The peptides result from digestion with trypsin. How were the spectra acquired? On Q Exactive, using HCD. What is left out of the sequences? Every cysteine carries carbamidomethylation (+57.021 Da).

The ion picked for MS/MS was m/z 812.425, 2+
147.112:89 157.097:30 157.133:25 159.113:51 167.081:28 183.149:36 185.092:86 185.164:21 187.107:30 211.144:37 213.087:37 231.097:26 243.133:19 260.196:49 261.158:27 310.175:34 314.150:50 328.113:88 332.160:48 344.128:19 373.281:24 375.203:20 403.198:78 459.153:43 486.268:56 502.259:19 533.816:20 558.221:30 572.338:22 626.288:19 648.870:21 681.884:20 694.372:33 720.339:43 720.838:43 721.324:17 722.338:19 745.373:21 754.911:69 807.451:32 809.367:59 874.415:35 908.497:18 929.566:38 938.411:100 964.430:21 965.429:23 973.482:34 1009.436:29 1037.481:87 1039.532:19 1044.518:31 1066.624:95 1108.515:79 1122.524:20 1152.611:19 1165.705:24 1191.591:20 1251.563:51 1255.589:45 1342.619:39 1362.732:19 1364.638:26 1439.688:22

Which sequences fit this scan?
DPDMVHNTVLELIK (prob. 99%)

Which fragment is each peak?
147.112 -> y1+, 260.196 -> y2+, 373.281 -> y3+, 929.566 -> y8+, 1066.624 -> y9+, 533.816 -> y9++, 648.870 -> y11++, 754.911 -> y13++, 213.087 -> b2+, 328.113 -> b3+, 459.153 -> b4+, 558.221 -> b5+, 1009.436 -> b9+, 1122.524 -> b10+, 1251.563 -> b11+, 626.288 -> b11++, 1364.638 -> b12+, 185.092 -> a2+, 344.128 -> PDM internal

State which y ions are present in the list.
y1, y2, y3, y8, y9, y11 and y13.

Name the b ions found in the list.
b2, b3, b4, b5, b9, b10, b11 and b12.